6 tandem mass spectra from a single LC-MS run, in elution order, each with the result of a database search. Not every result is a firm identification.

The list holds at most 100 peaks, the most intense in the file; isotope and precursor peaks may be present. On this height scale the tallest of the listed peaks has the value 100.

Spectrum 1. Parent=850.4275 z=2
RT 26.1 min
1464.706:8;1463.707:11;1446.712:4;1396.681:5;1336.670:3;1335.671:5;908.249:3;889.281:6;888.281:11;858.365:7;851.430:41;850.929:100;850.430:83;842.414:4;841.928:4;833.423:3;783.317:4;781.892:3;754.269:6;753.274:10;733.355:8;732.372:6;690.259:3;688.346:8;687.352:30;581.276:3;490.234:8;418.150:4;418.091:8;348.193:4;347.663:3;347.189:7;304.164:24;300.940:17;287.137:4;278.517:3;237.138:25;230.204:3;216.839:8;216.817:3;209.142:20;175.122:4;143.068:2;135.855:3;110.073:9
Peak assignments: p²⁺+i 850.929 | p²⁺ 850.430 | p²⁺+2i 851.430 | b2 237.138 | y2 304.164 | a2 209.142 | y13 1463.707 | imm H 110.073 | y13+i 1464.706 | y4 490.234 | y6 733.355 | b3-H2O 347.189 | y13²⁺ 732.372 | y12 1335.671 | b13 1396.681 | y1 175.122 | b3-H2O+i 348.193 | y2-NH3 287.137 | y14²⁺ 781.892 | y12+i 1336.670 | b5 581.276
First choice: HVQSETATIKDADER
Estimated probability: 0.98

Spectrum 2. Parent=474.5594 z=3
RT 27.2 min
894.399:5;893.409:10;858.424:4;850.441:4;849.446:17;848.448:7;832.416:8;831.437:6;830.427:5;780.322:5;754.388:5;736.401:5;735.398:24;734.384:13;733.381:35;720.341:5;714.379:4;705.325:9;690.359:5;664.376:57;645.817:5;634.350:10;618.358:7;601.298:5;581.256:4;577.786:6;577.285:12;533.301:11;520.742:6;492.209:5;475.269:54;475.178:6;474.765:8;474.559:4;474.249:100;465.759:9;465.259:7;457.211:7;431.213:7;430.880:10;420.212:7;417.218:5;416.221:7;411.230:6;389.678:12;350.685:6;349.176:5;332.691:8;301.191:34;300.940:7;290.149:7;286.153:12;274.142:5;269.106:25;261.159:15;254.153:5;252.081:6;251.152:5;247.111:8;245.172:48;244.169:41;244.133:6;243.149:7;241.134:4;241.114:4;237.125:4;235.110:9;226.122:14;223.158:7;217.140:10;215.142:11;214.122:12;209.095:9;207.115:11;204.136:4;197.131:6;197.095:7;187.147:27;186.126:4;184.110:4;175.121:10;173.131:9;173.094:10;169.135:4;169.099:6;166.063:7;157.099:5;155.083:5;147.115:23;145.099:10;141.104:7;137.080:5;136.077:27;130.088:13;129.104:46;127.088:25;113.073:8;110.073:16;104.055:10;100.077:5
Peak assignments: y1-H2O 129.104 | imm Y 136.077 | b2 269.106 | y1 147.115 | imm H 110.073 | y2 261.159 | y1-NH3 130.088 | y9²⁺ 577.285 | y10³⁺ 430.880 | imm M 104.055 | y2-H2O 243.149 | y10³⁺+i 431.213 | y8²⁺ 520.742 | y2-NH3 244.133 | y9²⁺+i 577.786 | y10²⁺ 645.817 | imm Y+i 137.080 | a2 241.114 | b9²⁺ 581.256 | p³⁺ 474.559
First choice: MHITYRDEDNK
Estimated probability: 0.80

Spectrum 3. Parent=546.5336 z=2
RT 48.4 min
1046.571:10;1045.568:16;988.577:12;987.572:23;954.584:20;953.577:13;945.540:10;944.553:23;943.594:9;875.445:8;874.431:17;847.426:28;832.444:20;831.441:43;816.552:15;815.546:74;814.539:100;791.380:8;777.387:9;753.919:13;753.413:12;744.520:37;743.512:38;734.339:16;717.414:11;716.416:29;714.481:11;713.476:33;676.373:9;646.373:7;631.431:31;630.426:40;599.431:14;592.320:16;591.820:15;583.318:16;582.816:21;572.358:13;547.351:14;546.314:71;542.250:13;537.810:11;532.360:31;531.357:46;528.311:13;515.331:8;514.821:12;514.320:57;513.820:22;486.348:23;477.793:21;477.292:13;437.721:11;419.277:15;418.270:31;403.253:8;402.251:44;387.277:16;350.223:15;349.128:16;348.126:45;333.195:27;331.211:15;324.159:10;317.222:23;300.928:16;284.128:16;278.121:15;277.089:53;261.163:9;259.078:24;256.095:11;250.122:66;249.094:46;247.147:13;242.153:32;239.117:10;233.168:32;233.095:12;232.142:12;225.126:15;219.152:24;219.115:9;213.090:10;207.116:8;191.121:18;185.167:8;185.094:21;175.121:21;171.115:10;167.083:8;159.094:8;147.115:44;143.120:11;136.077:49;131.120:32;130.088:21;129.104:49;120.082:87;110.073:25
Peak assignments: no ion series assigned
First choice: unassigned

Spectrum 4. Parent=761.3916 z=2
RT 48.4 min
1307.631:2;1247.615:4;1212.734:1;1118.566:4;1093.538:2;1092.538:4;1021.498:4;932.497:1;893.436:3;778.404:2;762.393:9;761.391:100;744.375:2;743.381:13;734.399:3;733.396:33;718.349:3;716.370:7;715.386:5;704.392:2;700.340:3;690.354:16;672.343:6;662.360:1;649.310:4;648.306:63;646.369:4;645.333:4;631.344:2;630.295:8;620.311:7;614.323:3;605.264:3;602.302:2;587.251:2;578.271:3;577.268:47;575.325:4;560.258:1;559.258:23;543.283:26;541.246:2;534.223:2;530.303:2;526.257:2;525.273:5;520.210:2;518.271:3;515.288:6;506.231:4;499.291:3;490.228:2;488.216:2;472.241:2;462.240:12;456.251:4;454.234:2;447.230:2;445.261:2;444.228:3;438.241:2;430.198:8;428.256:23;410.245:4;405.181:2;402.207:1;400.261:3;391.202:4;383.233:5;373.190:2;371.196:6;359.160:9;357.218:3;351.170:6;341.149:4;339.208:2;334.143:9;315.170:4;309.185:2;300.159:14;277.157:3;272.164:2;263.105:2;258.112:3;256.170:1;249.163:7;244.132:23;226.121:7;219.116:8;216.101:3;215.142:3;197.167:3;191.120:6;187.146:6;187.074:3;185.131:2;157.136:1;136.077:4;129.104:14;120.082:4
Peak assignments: a2 187.146 | imm F 120.082 | y9 1092.538 | y8 1021.498 | b2 215.142 | y7 893.436 | y11 1307.631 | y4 445.261 | y6 778.404 | y5 631.344 | y9+i 1093.538
First choice: TLSQAQDFWAQAR
Estimated probability: 0.35

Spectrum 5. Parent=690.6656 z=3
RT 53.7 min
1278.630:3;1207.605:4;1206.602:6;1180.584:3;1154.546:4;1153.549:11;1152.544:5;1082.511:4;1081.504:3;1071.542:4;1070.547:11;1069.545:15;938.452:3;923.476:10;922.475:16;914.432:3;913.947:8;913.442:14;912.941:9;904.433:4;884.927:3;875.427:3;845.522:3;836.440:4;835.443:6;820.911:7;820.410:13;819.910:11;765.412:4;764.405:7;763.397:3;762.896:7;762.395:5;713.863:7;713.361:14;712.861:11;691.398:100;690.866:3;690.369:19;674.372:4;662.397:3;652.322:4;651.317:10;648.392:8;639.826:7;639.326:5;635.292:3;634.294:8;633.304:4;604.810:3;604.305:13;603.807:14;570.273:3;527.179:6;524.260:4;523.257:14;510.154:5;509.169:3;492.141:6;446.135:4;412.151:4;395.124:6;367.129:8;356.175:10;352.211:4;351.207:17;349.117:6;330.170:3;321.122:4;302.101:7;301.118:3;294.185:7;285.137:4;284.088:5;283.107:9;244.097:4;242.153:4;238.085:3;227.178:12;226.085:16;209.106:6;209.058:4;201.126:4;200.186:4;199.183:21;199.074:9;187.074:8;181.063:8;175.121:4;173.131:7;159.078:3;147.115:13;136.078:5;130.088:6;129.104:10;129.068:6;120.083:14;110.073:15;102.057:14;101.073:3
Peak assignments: no ion series assigned
First choice: no confident match

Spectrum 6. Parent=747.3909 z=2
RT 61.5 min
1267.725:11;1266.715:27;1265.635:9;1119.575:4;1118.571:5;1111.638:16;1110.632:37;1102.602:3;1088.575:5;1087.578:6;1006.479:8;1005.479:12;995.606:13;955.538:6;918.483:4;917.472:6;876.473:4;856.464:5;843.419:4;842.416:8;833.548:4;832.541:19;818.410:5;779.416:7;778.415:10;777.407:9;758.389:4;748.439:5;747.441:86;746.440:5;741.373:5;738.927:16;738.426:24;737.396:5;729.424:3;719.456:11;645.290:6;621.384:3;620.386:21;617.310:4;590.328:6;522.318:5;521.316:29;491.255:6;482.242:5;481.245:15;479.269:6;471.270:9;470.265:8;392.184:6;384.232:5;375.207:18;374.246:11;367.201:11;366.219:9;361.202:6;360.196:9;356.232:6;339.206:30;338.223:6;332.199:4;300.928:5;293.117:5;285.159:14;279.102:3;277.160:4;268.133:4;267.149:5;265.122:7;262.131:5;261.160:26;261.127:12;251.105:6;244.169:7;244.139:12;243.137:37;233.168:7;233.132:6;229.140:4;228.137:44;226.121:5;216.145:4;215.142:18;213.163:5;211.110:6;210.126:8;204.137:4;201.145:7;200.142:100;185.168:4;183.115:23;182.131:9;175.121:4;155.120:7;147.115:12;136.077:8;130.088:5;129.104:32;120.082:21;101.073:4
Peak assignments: a2 200.142 | b2 228.137 | y1-H2O 129.104 | imm F 120.082 | b3 375.207 | y8 1005.479 | y1 147.115 | y10 1265.635 | b4-NH3 471.270 | imm Y 136.077 | y7 842.416 | b2-H2O 210.126 | y8+i 1006.479 | a2+i 201.145 | b2-NH3 211.110 | y4 479.269 | y9 1118.571 | y1-NH3 130.088 | y6 741.373 | y7+i 843.419 | imm Q 101.073 | y9+i 1119.575 | y2 204.137 | y3 332.199 | b2+i 229.140
First choice: NIFLYTFDFQGK isolated at M+1
Estimated probability: 0.90
Probable second peptide in the scan: QVGVDYLVVFLNK [z=2] - y2 261.160 | b3 285.159 | y3 374.246 | b4 384.232 | y4 521.316 | y5 620.386 | y6 719.456 | y7 832.541 | y8 995.606 | y9 1110.632

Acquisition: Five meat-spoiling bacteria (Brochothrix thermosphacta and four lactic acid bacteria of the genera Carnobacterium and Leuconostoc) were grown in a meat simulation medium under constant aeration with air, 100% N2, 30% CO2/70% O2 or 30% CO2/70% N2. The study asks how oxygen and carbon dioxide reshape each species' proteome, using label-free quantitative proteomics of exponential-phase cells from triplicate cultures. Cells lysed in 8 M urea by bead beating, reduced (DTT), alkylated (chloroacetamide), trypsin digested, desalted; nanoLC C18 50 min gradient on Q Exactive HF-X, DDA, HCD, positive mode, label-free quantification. Sample conditions: material: bacterial cells; medium: meat simulation medium; time: exponential growth phase. Digestion was done with trypsin. For these measurements the instrument was Q Exactive HF-X and fragmentation was done by HCD.